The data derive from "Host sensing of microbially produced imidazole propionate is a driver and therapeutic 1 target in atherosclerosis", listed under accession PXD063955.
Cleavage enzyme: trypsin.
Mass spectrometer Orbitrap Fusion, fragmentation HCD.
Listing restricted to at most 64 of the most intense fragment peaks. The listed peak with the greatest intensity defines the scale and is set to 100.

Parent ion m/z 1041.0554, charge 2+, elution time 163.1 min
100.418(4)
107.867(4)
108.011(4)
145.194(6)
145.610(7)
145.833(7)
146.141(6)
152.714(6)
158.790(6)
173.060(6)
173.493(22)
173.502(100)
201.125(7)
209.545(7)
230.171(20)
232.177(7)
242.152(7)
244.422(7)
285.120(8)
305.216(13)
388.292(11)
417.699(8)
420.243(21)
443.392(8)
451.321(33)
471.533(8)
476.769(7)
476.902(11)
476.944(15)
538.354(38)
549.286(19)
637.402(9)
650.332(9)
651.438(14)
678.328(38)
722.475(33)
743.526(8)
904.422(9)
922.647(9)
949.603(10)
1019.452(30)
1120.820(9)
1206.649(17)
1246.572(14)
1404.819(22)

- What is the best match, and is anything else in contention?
  - (+304.21)-DEEPEDINIAISK(+304.21), 90%

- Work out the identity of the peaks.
  b3+: 678.328
y2+: 538.354
y4+: 722.475
y1+: 451.321
b6+: 1019.452
b1+: 420.243
b2+: 549.286
b8+: 1246.572
y3+: 651.438
whole tag: 305.216
y6+: 949.603
b5+: 904.422
a3+: 650.332
IS internal: 201.125